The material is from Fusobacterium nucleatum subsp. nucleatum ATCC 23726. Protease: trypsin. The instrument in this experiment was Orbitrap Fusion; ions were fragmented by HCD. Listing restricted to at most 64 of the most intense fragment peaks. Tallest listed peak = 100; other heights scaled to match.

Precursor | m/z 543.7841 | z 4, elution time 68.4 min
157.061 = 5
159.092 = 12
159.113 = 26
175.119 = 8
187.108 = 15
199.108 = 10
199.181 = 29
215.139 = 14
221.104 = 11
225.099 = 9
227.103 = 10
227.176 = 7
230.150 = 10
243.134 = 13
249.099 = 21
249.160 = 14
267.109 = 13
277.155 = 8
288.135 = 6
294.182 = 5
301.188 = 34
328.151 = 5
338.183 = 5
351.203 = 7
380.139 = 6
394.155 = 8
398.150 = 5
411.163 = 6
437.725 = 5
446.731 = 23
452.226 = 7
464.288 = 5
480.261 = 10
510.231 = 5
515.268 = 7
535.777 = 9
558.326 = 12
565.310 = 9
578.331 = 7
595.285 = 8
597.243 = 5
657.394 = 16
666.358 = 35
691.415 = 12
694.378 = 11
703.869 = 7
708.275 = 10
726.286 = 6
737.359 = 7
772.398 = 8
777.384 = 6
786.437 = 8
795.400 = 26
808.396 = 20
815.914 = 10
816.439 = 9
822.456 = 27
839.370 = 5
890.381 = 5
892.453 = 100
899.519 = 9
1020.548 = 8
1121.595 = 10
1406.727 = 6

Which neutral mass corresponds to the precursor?
2171.107 Da, from (m/z − 1.00728) × 4.

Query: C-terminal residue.
Arginine [R].

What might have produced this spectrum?
ILEWSHGEVTKPETINYR, 99%

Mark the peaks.
892.453 y7, 666.358 y5, 199.181 a2, 795.400 y6, 446.731 y7^2+, 215.139 TI internal, 243.134 LE internal, 159.092 immonium W, 199.108 PE-CO internal, 1121.595 y9, 227.103 PE internal, 230.150 TK internal, 815.914 y14^2+, 225.099 SH internal, 565.310 y4, 772.398 y13^2+, 175.119 y1, 1020.548 y8, 227.176 b2, 703.869 y12^2+, 452.226 y3, 515.268 y13^3+, 411.163 SHGE internal, 1406.727 y12, 777.384 y6-H2O, 338.183 y2, 437.725 y7-H2O^2+, 328.151 PET internal

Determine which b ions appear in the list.
b2.

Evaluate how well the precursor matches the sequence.
The calculated m/z equals 543.7826; accordingly, the error equals +2.8 ppm.